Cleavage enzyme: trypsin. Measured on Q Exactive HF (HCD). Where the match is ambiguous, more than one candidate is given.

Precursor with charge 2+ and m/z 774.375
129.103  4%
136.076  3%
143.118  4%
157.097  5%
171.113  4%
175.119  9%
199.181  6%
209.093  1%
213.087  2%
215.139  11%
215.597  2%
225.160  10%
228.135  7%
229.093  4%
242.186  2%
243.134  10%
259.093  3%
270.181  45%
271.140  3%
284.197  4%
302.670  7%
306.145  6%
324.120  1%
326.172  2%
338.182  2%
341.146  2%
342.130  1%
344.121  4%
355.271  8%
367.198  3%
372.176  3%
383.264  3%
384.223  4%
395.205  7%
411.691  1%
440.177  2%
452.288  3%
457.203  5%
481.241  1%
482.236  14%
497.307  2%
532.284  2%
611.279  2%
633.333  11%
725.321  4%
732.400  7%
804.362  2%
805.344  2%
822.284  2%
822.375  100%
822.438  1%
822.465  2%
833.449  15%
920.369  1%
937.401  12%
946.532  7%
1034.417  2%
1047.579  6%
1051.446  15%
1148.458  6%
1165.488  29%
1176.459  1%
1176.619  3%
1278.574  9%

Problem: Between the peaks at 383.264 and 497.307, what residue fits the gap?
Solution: The gap amounts to 114.043; the matching residue is asparagine (N) at residue mass 114.043.

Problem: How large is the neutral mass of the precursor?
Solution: It is 1546.735 Da, since (m/z − 1.00728) × 2 gives that value.

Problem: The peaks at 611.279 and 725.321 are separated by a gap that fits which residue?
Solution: A difference of 114.042 is observed; it matches asparagine (N), residue mass 114.043.

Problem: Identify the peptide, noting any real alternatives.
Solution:
* VGIINNDPNESGYR [99%]

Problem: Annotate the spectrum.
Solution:
129.103,a2
136.076,imm. Y
143.118,int GI-CO
157.097,b2
171.113,int GI
175.119,y1
213.087,int DP
228.135,int IN
229.093,int NN
242.186,a3
270.181,b3
284.197,int GII
338.182,y2
341.146,int PNE
344.121,int NND
355.271,a4
383.264,b4
395.205,y3
411.691,y7++
457.203,int INND
482.236,y4
497.307,b5
611.279,y5
725.321,y6
804.362,y7-H2O
805.344,y7-NH3
822.375,y7
920.369,y8-NH3
937.401,y8
1034.417,y9-NH3
1051.446,y9
1148.458,y10-NH3
1165.488,y10
1278.574,y11

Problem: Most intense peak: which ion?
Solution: Identity of m/z 822.375: y7 - the last 7 residues (PNESGYR), charge 1+.